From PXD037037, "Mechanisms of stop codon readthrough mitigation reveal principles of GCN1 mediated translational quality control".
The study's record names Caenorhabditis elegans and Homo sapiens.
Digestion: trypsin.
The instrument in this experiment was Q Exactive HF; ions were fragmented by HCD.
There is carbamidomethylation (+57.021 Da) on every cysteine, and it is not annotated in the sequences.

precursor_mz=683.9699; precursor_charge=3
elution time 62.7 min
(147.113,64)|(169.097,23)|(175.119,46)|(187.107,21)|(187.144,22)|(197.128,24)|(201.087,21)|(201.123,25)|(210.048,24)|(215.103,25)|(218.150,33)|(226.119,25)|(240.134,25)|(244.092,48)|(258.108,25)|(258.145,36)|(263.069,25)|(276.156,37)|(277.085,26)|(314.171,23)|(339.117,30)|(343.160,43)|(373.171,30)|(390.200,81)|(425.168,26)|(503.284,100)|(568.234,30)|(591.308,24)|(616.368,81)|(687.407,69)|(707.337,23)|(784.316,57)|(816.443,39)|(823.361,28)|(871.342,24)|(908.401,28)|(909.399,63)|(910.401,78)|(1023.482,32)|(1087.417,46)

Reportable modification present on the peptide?
Yes, the following: oxidation on M11.

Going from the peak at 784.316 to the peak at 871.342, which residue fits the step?
Delta = 87.026; match: serine (S) (residue mass 87.032).

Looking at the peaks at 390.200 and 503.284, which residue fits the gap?
The gap equals 113.084 and corresponds to leucine or isoleucine (L/I), which has a residue mass of 113.084.

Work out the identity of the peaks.
  147.113 y1 +K
  276.156 y2 +E
  390.200 y3 +N
  503.284 y4 +L
  616.368 y5 +I
  687.407 y6 +A
  816.443 y7 +E
  201.123 b2 +LS
  568.234 b5 +DHD
  784.316 b7 +SE
  871.342 b8 +S
  1087.417 b10 +TD
  258.145 y2-H2O
  373.171 y3-NH3
  201.087 internal-EA
  244.092 internal-NE
  263.069 internal-DM[Oxidation]
  277.085 internal-M[Oxidation]E
  314.171 internal-EAI

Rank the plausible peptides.
LSDHDSESTDM[Oxidation]EAILNEK
Match confidence: confident

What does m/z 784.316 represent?
Ion b7 is the peak at m/z 784.316: the first 7 residues (LSDHDSE), charge 1+.

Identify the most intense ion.
The ion at m/z 503.284 is y4, corresponding to the last 4 residues (LNEK), charge 1+.

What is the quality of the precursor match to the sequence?
Error +1.7 ppm vs. calculated m/z 683.9688.